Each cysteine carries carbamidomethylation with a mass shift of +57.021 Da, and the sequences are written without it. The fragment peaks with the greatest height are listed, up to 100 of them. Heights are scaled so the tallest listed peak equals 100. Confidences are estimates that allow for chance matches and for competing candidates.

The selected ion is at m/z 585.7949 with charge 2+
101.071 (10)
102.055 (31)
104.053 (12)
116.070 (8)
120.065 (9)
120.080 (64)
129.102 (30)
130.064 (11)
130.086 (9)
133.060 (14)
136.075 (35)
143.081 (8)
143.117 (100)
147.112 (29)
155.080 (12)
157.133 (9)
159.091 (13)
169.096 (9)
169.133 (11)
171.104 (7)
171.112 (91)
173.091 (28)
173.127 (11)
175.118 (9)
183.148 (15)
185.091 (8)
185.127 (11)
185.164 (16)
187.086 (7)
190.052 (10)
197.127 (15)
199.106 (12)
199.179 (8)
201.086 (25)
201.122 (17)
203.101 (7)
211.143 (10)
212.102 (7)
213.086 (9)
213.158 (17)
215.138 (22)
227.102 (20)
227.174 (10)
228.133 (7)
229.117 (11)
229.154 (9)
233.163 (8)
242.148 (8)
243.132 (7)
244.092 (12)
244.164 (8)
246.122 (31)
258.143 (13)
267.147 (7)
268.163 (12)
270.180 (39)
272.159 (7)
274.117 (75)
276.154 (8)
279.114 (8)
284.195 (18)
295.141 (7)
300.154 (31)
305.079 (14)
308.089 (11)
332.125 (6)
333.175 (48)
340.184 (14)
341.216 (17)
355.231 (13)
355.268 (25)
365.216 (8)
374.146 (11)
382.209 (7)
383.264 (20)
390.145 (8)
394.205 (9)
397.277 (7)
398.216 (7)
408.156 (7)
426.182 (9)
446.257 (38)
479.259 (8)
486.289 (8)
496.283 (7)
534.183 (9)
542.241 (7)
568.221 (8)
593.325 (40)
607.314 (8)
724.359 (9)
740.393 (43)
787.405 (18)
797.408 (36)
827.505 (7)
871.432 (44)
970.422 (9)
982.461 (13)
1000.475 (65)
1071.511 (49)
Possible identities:
1. VAEMFFLGEK (prob. 99%)
Chemical formula: C55H83N11O15S | Calculated monoisotopic mass: 1169.5791 Da | Error: -3.3 ppm | Backbone bonds with an ion: 9 of 9 | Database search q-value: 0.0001 | Peptide ends: one end was not made by the enzyme
Peak labels: 143.117 (a2), 171.112 (b2), 1000.475 (y8), 120.080 (immonium F), 1071.511 (y9), 333.175 (y3), 871.432 (y7), 740.393 (y6), 593.325 (y5), 446.257 (y4), 102.055 (immonium E), 300.154 (b3), 129.102 (y1-H2O), 147.112 (y1), 982.461 (y8-H2O), 258.143 (y2-H2O), 104.053 (immonium M), 130.086 (y1-NH3), 426.182 (internal-MFF), 390.145 (internal-EMF-H2O), 276.154 (y2), 408.156 (internal-EMF), 272.159 (a3), 332.125 (internal-AEM)

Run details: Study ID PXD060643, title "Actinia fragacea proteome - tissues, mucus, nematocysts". The biological source of the sample is Actinia fragacea. Experimental condition: extract: SDT buffer protein extract, trypsin digest. Digestion was done with trypsin. The instrument in this experiment was Q Exactive HF; ions were fragmented by HCD.